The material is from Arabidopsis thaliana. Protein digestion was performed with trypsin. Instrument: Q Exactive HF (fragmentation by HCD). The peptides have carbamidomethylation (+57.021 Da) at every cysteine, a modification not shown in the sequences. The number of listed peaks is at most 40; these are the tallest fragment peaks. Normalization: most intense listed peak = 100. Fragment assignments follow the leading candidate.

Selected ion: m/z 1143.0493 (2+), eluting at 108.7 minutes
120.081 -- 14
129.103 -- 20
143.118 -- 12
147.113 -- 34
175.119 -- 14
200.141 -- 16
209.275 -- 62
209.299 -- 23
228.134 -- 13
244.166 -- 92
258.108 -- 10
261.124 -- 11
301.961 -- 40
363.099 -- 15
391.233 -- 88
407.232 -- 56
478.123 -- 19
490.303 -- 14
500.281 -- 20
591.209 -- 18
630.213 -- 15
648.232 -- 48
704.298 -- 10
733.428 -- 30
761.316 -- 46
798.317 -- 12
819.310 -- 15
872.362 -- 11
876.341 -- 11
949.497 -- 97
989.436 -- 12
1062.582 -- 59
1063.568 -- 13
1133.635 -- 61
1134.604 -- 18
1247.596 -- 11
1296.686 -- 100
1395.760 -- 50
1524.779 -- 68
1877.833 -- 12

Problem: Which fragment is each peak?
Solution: 120.081 = imm. F, 129.103 = y1-H2O, 143.118 = a2, 147.113 = y1, 244.166 = y2, 363.099 = internal DCS, 391.233 = y3, 478.123 = internal DCSD, 490.303 = y4, 630.213 = b6-H2O, 648.232 = b6, 733.428 = y7, 761.316 = b7, 872.362 = b8-H2O, 949.497 = y9, 989.436 = b9, 1062.582 = y10, 1133.635 = y11, 1296.686 = y12, 1395.760 = y13, 1524.779 = y14

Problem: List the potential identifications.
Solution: GLDCSDIEVYAISEGSVVFPK, probability 99%